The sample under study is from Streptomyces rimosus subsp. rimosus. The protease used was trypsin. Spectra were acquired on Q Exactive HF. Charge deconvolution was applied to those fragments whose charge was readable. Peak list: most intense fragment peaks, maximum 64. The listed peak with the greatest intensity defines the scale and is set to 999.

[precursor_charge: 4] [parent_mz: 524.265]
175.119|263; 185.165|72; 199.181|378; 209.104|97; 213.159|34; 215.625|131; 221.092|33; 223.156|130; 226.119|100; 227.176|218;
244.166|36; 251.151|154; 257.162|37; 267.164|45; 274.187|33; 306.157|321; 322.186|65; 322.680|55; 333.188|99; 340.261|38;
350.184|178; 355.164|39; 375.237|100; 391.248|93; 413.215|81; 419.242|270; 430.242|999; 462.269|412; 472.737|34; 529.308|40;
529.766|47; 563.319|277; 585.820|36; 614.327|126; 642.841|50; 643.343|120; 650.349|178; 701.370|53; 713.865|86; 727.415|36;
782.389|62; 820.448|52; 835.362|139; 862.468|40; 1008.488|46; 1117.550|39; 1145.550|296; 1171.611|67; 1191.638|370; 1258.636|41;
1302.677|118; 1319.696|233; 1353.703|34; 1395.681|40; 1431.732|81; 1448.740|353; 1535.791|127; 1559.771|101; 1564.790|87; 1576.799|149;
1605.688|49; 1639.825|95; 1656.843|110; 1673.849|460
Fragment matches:
y1+ 175.119
a2+ 199.181
b2+ 227.176
y2-NH3+ 257.162
y2+ 274.187
int(LHA) 322.186
b3+ 340.261
y3+ 375.237
y4+ 462.269
y5+ 563.319
b10++ 585.820
b11++ 642.841
y6+ 650.349
Top hit: LLILHADHEQNC(cam)STSTVR
Reliability: 99%
Runners-up: none
Modified residues: carbamidomethylation on C12 | Theoretical neutral mass: 2093.0324 Da | Bond coverage: 10 of 17 | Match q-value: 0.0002 | Protein's organism: Streptomyces rimosus | Precursor neutral mass: 2093.031 Da